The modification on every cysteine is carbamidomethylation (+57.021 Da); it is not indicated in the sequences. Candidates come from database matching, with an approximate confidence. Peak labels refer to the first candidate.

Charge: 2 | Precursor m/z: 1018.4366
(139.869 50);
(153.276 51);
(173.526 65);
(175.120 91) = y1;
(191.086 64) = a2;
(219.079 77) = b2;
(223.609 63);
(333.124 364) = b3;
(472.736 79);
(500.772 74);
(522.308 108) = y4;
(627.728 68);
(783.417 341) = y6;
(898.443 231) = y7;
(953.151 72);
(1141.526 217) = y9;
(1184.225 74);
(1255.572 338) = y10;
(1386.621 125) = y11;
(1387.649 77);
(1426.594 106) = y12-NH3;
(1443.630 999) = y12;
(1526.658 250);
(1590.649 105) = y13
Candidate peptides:
#1 SMNIM(+15.99)GMNNEDFNSIFR	very strong
Error: -0.6 ppm; Explained intensity: 77%

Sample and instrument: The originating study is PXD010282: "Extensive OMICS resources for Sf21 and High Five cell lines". The study covers Spodoptera frugiperda and Trichoplusia ni. Recorded for this sample: strain: High Five; material: cells; extract: tryptic peptides, high pH reversed-phase prefractionated; method: MaxQuant Andromeda peak list, HCD FTMS. Peptides were produced with trypsin as the protease. The peak lists were processed by MaxQuant, which moves fragments of known charge to their 1+ m/z.